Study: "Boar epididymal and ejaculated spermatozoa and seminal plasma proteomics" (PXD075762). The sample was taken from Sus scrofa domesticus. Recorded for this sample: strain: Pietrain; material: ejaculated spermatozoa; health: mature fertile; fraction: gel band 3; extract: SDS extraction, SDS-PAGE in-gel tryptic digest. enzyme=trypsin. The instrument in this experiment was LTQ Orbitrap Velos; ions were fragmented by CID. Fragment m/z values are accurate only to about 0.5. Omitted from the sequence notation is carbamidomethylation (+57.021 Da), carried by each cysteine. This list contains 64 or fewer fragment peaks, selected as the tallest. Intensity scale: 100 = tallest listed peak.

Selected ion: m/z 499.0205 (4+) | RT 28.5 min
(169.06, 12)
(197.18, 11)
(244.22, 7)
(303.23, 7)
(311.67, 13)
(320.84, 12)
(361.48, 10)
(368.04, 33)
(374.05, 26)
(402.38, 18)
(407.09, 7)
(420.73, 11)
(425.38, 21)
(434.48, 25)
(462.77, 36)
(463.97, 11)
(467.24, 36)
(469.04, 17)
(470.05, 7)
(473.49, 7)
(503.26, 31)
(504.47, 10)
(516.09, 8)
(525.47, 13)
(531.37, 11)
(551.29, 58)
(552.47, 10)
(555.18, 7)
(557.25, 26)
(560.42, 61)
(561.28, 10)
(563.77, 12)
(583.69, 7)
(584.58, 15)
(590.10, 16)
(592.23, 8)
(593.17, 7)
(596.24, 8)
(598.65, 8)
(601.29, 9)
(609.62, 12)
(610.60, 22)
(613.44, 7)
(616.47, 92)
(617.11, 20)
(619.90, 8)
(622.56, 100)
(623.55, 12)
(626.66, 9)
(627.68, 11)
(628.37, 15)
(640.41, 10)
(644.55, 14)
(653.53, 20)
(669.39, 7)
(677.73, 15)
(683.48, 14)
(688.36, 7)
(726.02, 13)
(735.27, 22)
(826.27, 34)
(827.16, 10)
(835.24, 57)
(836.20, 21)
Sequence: KPVSLYSVHDGAVHTVQR (99%)
Mods: none
Formula: C88H141N27O26
Calculated monoisotopic mass: 1992.0541 Da
Mass error: -0.6 ppm
Intensity explained: 36%
Residues whose order the peaks leave open: P2-V3, S4-L5, H9-D10, Q17-R18
Peak identities:
303.23,y2
320.84,y5 2+
402.38,y3
407.09,y11 3+
434.48,y8 2+
503.26,y4
525.47,b5
557.25,y15 3+
560.42,y10 2+
563.77,b10 2+
592.23,b11 2+
622.56,y17 3+
627.68,b12 2+
640.41,y5
653.53,y12 2+
677.73,b13 2+
688.36,b6
835.24,y15 2+